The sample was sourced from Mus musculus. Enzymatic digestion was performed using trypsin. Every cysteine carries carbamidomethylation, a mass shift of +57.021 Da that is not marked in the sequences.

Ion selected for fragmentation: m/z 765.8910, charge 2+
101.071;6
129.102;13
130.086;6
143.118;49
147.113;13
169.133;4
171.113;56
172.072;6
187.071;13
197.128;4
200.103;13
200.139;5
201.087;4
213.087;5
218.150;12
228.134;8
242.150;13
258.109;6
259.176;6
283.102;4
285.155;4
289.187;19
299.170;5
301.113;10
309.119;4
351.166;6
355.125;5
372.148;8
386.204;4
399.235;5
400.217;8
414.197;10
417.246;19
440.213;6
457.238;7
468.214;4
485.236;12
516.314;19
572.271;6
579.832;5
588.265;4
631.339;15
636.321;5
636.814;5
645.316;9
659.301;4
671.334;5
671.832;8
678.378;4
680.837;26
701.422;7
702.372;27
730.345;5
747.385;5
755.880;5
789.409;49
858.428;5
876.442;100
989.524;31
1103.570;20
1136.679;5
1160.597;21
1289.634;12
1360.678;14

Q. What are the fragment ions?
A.
147.113 y1 +K
218.150 y2 +A
289.187 y3 +A
417.246 y4 +Q
516.314 y5 +V
631.339 y6 +D
702.372 y7 +A
789.409 y8 +S
876.442 y9 +S
989.524 y10 +L
1103.570 y11 +N
1160.597 y12 +G
1289.634 y13 +Q[Deamidated]
645.316 y13++
1360.678 y14 +A
680.837 y14++
171.113 b2 +AV
242.150 b3 +A
129.102 y1-H2O
130.086 y1-NH3
200.139 y2-H2O
399.235 y4-H2O
400.217 y4-NH3
386.204 y8-H2O++
858.428 y9-H2O
671.832 y14-H2O++
143.118 a2
172.072 internal GN
187.071 internal Q[Deamidated]G
200.103 internal QA
201.087 internal AQ[Deamidated]
228.134 internal NL
258.109 internal AQ[Deamidated]G
285.155 internal GNL
299.170 internal VQA
301.113 internal Q[Deamidated]GN
414.197 internal Q[Deamidated]GNL
101.071 Q immonium

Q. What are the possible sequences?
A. AVAQ[Deamidated]GNLSSADVQAAK - confident

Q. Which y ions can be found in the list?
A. y1, y2, y3, y4, y5, y6, y7, y8, y9, y10, y11, y12, y13 and y14.